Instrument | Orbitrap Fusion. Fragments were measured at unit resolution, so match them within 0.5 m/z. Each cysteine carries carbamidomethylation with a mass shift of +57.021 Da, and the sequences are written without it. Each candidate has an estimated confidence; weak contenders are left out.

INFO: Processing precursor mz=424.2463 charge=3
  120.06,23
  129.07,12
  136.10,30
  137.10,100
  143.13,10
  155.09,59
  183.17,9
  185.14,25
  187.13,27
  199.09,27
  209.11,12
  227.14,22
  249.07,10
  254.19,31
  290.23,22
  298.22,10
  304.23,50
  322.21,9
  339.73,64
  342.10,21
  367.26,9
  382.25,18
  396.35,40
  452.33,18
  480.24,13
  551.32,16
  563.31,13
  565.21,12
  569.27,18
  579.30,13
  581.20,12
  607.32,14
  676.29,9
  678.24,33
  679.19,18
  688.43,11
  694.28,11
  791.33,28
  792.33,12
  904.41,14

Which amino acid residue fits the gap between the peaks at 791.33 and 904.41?
The separation is 113.08, consistent with leucine or isoleucine (L/I) at residue mass 113.08.

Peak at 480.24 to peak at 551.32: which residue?
Measured gap 71.08 versus residue mass 71.04: a match to alanine (A).

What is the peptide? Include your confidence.
IPEDQHALLVK(+8.01)
Match probability: 99%

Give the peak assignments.
137.10 y1-H2O | 155.09 y1 | 183.17 a2 | 254.19 y2 | 322.21 b3-H2O | 367.26 y3 | 396.35 b7 2+ | 480.24 y4 | 551.32 y5 | 565.21 b5-H2O | 579.30 y10 2+ | 688.43 y6 | 791.33 b7 | 792.33 b7 isotope | 904.41 b8